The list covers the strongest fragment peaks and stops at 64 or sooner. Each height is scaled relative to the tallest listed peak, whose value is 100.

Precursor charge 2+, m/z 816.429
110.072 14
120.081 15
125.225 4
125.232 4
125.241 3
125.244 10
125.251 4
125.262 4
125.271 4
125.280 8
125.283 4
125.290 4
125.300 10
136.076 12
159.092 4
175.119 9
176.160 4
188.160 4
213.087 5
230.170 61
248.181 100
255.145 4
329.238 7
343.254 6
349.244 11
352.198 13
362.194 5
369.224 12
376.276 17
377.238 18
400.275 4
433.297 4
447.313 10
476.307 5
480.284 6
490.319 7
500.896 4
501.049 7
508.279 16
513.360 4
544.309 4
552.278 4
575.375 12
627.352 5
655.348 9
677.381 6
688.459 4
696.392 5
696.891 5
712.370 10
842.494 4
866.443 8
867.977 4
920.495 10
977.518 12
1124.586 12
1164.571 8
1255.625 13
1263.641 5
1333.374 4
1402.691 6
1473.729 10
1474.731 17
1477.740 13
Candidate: [TMT6plex]-FMFGPGPSNVPPR
Confidence: almost certain, 99%
Modifications: a TMT 6/10/11-plex tag on the N-terminus
Formula: C73[13C]4H115N18[15N]O18S
Calculated monoisotopic mass: 1630.8493 Da
Explained intensity: 41%
Bond coverage: 8 of 12
Neutral mass: 1630.843 Da
Stretches of unproven order: P5-G6, P7-N9
Assignments: 230.170 -> tag ion; 377.238 -> b1; 508.279 -> b2; 120.081 -> immonium F; 352.198 -> y3-NH3; 1255.625 -> y12; 977.518 -> y10; 369.224 -> y3; 1124.586 -> y11; 349.244 -> a1; 920.495 -> y9; 712.370 -> b4; 655.348 -> b3; 175.119 -> y1; 866.443 -> b6; 1164.571 -> b9; 480.284 -> a2; 1263.641 -> b10; 627.352 -> a3; 255.145 -> y2-NH3; 552.278 -> int. PGPSNV

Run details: The origin of the sample is Gadus morhua. Experimental condition: material: liver. Cleavage enzyme: trypsin. MS/MS on Q Exactive, fragmentation by HCD.